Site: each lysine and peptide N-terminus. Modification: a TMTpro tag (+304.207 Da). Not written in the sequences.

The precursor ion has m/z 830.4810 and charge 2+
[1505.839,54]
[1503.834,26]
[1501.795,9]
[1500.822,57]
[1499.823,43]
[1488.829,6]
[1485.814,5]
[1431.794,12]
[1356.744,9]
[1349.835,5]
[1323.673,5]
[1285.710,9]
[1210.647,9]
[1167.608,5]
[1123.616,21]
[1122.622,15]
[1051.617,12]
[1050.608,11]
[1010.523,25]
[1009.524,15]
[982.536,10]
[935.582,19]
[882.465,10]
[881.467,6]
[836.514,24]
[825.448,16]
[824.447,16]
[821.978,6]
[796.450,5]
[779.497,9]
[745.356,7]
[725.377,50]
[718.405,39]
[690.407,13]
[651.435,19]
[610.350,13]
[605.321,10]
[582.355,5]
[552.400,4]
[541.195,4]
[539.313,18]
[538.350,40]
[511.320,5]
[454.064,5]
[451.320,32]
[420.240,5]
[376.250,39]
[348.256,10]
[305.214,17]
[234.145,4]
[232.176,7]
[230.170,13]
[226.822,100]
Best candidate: AYADVGQISK
Conf.: very strong, 99%
Modifications: only the fixed ones
Error: -0.9 ppm
Share of listed intensity explained: 41%
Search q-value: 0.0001
Protein: Adventurous gliding motility protein U (agmU, Q6MMZ1)
Protein's organism: Bdellovibrio bacteriovorus
Residues whose order the peaks leave open: none
Peaks accounted for: 451.320 -> y1 +K, 538.350 -> y2 +S, 651.435 -> y3 +I, 779.497 -> y4 +Q, 836.514 -> y5 +G, 935.582 -> y6 +V, 1050.608 -> y7 +D, 376.250 -> b1 +A, 539.313 -> b2 +Y, 610.350 -> b3 +A, 725.377 -> b4 +D, 824.447 -> b5 +V, 881.467 -> b6 +G, 1009.524 -> b7 +Q, 348.256 -> a1, 511.320 -> a2, 582.355 -> a3, 796.450 -> a5, 305.214 -> intact tag, 825.448 -> b5 isotope, 1051.617 -> y7 isotope

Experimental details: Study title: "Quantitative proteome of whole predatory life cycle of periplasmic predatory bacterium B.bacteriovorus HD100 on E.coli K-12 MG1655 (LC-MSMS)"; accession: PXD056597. The biological material was derived from Bdellovibrio bacteriovorus HD100. Conditions of this sample: strain: HD100 and K-12 MG1655; material: cell pellet; genotype: wild type; medium: Ca/HEPES buffer. Proteins were proteolysed with trypsin. The mass spectrometer used for acquisition was Orbitrap Fusion Lumos.